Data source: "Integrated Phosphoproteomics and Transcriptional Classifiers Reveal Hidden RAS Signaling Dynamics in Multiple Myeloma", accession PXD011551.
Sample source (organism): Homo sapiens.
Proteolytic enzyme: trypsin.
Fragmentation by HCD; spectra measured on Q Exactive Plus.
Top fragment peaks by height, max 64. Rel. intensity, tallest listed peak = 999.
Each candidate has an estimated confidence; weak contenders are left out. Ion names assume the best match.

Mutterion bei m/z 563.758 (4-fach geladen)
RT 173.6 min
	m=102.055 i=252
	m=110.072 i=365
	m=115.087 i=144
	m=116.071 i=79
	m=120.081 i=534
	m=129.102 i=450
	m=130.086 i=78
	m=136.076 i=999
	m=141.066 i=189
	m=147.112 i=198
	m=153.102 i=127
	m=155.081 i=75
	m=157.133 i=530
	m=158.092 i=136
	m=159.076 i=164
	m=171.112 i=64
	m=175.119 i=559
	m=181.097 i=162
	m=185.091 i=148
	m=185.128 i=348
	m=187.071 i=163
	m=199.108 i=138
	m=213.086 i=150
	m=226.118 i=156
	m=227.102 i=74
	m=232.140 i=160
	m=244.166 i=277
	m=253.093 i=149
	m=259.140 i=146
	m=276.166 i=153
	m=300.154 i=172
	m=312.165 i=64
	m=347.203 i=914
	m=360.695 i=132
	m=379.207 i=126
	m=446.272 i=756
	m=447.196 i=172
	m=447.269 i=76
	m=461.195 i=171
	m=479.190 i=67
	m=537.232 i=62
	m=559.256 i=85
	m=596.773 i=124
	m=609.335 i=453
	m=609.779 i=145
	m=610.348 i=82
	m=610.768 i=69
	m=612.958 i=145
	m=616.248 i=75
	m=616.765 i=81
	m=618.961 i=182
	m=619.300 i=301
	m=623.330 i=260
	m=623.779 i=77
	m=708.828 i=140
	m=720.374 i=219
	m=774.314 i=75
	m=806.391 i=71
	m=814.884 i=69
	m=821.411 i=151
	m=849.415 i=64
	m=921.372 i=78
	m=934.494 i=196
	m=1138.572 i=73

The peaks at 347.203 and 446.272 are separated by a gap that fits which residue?
Taking the difference yields 99.069, in agreement with valine (V), residue mass 99.068.

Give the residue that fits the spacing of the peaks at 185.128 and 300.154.
Peak-to-peak difference 115.026; matches aspartate (D), residue mass 115.027.

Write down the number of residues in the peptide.
19 residues long.

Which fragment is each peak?
y1+ at 175.12; y2+ at 276.17; y3+ at 347.20; y4+ at 446.27; y5+ at 609.34; b2+ at 185.13; b3+ at 300.15; b10++ at 537.23; b11++ at 610.77; y1-NH3+ at 158.09; y2-NH3+ at 259.14; y7-H3PO4+ at 821.41; y8-H3PO4+ at 934.49; y10-H2O++ at 609.78; b13-H3PO4++ at 708.83; a2+ at 157.13; precursor-H2O++++ at 559.26; internal TG-H2O at 141.07; internal TG at 159.08; internal VA at 171.11; internal DP-CO at 185.09; internal AD at 187.07; internal PE-CO at 199.11; internal DP at 213.09; internal PE at 227.10; internal HD at 253.09; internal DPEH at 479.19; internal PEHDH at 616.25; immonium E at 102.06; immonium H at 110.07; immonium F at 120.08; immonium Y at 136.08

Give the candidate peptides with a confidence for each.
IADPEHDHTGFLT(ph)EYVATR [confident, 99%]

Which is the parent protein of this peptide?
Mitogen-activated protein kinase 3 (MAPK3, P27361), residues 190 to 208.

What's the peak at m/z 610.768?
m/z 610.768 represents b11++, namely the first 11 residues (IADPEHDHTGF), charge 2+.

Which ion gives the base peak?
Ion: immonium Y. m/z: 136.076. Corresponds to the immonium ion of tyrosine.